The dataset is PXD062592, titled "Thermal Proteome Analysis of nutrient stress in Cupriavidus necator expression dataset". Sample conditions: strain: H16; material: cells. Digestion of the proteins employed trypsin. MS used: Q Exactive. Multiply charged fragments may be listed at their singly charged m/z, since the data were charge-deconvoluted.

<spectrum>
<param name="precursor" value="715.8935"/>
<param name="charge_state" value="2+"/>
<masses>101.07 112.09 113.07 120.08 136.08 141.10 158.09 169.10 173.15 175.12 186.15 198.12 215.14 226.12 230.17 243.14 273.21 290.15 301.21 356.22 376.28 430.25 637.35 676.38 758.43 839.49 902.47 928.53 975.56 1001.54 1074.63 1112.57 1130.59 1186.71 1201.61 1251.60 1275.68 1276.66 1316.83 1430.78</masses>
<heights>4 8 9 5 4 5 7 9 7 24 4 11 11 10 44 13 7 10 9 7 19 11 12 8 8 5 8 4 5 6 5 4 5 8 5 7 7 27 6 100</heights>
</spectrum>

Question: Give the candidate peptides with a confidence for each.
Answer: (tmt)-AEVGATVAAAGER
Posterior probability: 0.99

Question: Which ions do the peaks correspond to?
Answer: imm R-NH3 112.09, y1-NH3+ 158.09, y1+ 175.12, intact tag 230.17, a1+ 273.21, b1+ 301.21, b2+ 430.25, b6+ 758.43, b7-H2O+ 839.49, y10+ 902.47, b8+ 928.53, y11+ 1001.54, y12-H2O+ 1112.57, y12+ 1130.59

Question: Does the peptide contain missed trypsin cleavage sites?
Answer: No missed sites.

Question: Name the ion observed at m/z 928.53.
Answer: The m/z 928.53 peak is b8+, meaning the first 8 residues (AEVGATVA), charge 1+.

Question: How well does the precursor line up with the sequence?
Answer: Theoretical m/z 715.8937; mass error -0.2 ppm.